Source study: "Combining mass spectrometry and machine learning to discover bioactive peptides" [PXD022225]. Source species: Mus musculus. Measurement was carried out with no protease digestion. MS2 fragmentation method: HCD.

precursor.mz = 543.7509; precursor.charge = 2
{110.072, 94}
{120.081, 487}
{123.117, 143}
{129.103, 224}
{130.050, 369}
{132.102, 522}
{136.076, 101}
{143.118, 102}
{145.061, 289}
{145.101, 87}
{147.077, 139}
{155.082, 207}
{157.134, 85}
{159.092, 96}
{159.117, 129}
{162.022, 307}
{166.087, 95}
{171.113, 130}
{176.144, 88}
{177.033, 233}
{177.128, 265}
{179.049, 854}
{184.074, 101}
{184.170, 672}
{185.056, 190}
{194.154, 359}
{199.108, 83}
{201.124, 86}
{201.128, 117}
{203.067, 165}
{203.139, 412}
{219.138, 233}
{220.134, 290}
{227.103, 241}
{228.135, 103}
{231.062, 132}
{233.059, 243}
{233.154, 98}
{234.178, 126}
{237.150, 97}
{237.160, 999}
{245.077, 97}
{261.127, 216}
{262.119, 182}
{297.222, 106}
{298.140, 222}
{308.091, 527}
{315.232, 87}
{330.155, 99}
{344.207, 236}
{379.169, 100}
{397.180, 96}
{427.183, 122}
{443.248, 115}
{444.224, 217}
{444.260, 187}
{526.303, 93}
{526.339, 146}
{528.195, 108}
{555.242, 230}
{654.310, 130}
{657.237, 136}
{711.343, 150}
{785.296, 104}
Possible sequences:
* DDPEAEQVAL (confidence 0.90)
Mods: none | Theoretical neutral mass: 1085.4877 Da | Explained intensity: 12% | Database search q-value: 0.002 | Protein: Alpha-2-HS-glycoprotein (Ahsg, P29699) | Organism: Mus musculus | Observed mass: 1085.487 Da
What each peak is:
{110.072, 94} (n/a)
{120.081, 487} (n/a)
{123.117, 143} (n/a)
{129.103, 224} (n/a)
{130.050, 369} (n/a)
{132.102, 522} (y1)
{136.076, 101} (n/a)
{143.118, 102} (n/a)
{145.061, 289} (n/a)
{145.101, 87} (n/a)
{147.077, 139} (n/a)
{155.082, 207} (n/a)
{157.134, 85} (n/a)
{159.092, 96} (n/a)
{159.117, 129} (n/a)
{162.022, 307} (n/a)
{166.087, 95} (n/a)
{171.113, 130} (n/a)
{176.144, 88} (n/a)
{177.033, 233} (n/a)
{177.128, 265} (n/a)
{179.049, 854} (n/a)
{184.074, 101} (n/a)
{184.170, 672} (n/a)
{185.056, 190} (n/a)
{194.154, 359} (n/a)
{199.108, 83} (n/a)
{201.124, 86} (n/a)
{201.128, 117} (n/a)
{203.067, 165} (a2)
{203.139, 412} (y2)
{219.138, 233} (n/a)
{220.134, 290} (n/a)
{227.103, 241} (n/a)
{228.135, 103} (n/a)
{231.062, 132} (b2)
{233.059, 243} (n/a)
{233.154, 98} (n/a)
{234.178, 126} (n/a)
{237.150, 97} (n/a)
{237.160, 999} (n/a)
{245.077, 97} (n/a)
{261.127, 216} (n/a)
{262.119, 182} (n/a)
{297.222, 106} (n/a)
{298.140, 222} (n/a)
{308.091, 527} (n/a)
{315.232, 87} (n/a)
{330.155, 99} (n/a)
{344.207, 236} (n/a)
{379.169, 100} (n/a)
{397.180, 96} (n/a)
{427.183, 122} (n/a)
{443.248, 115} (n/a)
{444.224, 217} (n/a)
{444.260, 187} (n/a)
{526.303, 93} (n/a)
{526.339, 146} (n/a)
{528.195, 108} (b5)
{555.242, 230} (n/a)
{654.310, 130} (n/a)
{657.237, 136} (b6)
{711.343, 150} (n/a)
{785.296, 104} (b7)